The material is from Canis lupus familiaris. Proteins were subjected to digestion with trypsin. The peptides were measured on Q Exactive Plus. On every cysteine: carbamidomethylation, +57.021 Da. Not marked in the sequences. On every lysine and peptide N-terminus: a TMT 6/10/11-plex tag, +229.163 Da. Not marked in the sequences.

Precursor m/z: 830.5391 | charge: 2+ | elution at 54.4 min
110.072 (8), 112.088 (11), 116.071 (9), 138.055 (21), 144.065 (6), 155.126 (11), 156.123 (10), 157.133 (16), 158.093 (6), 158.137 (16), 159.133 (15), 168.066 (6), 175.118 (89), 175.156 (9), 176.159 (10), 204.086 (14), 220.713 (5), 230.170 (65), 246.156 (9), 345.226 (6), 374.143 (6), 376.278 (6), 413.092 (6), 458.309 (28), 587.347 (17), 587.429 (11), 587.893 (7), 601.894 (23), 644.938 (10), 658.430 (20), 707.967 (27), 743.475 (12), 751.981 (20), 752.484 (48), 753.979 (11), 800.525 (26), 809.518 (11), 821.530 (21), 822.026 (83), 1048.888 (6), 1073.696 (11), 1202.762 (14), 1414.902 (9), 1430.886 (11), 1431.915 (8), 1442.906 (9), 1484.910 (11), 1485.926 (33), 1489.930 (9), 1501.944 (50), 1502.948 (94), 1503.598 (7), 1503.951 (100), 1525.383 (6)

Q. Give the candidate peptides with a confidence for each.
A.
1. KKEELVAR | 99%

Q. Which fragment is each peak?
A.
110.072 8 ?
112.088 11 imm(R-NH3)
116.071 9 ?
138.055 21 ?
144.065 6 ?
155.126 11 ?
156.123 10 ?
157.133 16 ?
158.093 6 y1-NH3
158.137 16 ?
159.133 15 ?
168.066 6 ?
175.118 89 y1
175.156 9 ?
176.159 10 ?
204.086 14 ?
220.713 5 ?
230.170 65 cleaved tag
246.156 9 y2
345.226 6 y3
374.143 6 ?
376.278 6 ?
413.092 6 ?
458.309 28 y4
587.347 17 y5
587.429 11 b1
587.893 7 ?
601.894 23 b4^2
644.938 10 ?
658.430 20 b5^2
707.967 27 b6^2
743.475 12 b7^2
751.981 20 ?
752.484 48 ?
753.979 11 ?
800.525 26 ?
809.518 11 ?
821.530 21 parent-H2O^2
822.026 83 parent-NH3^2
1048.888 6 ?
1073.696 11 ?
1202.762 14 b4
1414.902 9 b6
1430.886 11 ?
1431.915 8 ?
1442.906 9 ?
1484.910 11 ?
1485.926 33 ?
1489.930 9 ?
1501.944 50 ?
1502.948 94 ?
1503.598 7 ?
1503.951 100 ?
1525.383 6 ?

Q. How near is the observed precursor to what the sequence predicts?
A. The error is -0.9 ppm relative to the theoretical m/z of 830.5399.

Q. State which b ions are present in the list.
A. b1, b4, b5, b6 and b7.